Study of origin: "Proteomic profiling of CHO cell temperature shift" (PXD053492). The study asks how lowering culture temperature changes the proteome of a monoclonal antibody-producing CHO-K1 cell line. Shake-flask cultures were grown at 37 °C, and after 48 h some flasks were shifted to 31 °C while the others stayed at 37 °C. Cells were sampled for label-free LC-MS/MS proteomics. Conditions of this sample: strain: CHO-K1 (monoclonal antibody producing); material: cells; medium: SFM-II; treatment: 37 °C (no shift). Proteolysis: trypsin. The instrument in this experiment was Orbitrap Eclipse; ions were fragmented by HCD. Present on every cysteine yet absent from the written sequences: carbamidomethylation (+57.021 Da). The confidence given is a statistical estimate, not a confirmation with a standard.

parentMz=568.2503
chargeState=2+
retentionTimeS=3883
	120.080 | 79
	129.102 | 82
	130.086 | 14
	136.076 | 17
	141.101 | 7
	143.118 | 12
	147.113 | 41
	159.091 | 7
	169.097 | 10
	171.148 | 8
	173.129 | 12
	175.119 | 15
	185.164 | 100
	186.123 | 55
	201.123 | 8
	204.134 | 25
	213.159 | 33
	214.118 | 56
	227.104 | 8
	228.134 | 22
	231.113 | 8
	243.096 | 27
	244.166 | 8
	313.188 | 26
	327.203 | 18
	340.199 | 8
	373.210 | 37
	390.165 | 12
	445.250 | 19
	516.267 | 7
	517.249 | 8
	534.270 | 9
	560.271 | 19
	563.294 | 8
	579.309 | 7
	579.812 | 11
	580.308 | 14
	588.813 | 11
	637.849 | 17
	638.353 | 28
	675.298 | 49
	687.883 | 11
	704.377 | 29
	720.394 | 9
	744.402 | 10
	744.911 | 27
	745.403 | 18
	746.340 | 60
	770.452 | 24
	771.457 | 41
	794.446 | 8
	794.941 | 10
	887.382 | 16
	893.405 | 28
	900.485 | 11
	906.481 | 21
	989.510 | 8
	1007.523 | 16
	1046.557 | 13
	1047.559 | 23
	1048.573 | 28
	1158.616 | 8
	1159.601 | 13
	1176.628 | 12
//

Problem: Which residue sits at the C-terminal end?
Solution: Arginine, R.

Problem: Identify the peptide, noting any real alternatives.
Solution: (ac)-AEFADDQAAR
How sure: 99%
Also possible: none found

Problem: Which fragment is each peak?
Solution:
120.080: F immonium
175.119: y1+
243.096: b2+
390.165: b3+
445.250: y4+
560.271: y5+
675.298: y6+
746.340: y7+
893.405: y8+

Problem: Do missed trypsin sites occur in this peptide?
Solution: Missed cleavages: none.

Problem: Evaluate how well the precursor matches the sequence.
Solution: The theoretical value, m/z 568.2544, yields a relative error of -7.1 ppm.

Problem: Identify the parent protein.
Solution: TRAF-type zinc finger domain-containing protein 1 (H671_4g11811, A0A061I8Z0), residues 60 to 69 (other genes whose proteins hold it: 1).